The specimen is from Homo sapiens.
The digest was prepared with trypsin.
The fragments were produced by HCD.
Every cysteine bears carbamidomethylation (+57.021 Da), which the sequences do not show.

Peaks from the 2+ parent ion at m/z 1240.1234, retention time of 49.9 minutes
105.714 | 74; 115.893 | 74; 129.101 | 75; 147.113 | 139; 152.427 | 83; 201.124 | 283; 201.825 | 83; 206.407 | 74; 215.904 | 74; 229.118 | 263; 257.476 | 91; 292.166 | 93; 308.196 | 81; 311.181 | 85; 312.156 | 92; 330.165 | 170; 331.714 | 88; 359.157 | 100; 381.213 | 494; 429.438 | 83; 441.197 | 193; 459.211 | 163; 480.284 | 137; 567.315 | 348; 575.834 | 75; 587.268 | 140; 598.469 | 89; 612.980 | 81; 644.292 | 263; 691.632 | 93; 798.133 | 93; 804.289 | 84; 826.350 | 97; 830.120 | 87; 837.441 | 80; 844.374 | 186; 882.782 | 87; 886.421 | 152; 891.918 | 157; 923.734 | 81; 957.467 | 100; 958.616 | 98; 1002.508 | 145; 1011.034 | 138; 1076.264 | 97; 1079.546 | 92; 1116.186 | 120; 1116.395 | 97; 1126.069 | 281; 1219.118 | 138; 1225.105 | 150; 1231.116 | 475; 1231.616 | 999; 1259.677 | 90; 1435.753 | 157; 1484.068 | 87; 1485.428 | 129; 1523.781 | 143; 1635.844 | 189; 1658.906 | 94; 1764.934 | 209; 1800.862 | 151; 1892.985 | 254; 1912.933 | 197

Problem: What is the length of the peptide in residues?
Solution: It contains 22 residues.

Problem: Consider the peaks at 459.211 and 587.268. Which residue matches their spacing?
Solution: A gap of 128.057 fits glutamine (Q), residue mass 128.059.

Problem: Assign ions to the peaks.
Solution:
mz,ion
147.11,y1
381.21,y3
480.28,y4
567.32,y5
1435.75,y12
1764.93,y15
1892.99,y17
1011.03,y18^2+
1126.07,y20^2+
229.12,b2
330.17,b3
459.21,b4
587.27,b5
644.29,b6
844.37,b8
957.47,b9
1912.93,b17
129.10,y1-18
292.17,y2-18
1002.51,y18-17^2+
312.16,b3-18
441.20,b4-18
826.35,b8-18
891.92,b16-17^2+
201.12,a2
1231.12,p-18^2+
1231.62,p-17^2+
359.16,TEQ internal

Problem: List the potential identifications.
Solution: [+42.0106]-SVTEQGAELSNEERNLLSVAYK
Assignment confidence: 99%

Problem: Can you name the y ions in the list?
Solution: y1, y3, y4, y5, y12, y15, y17, y18 and y20.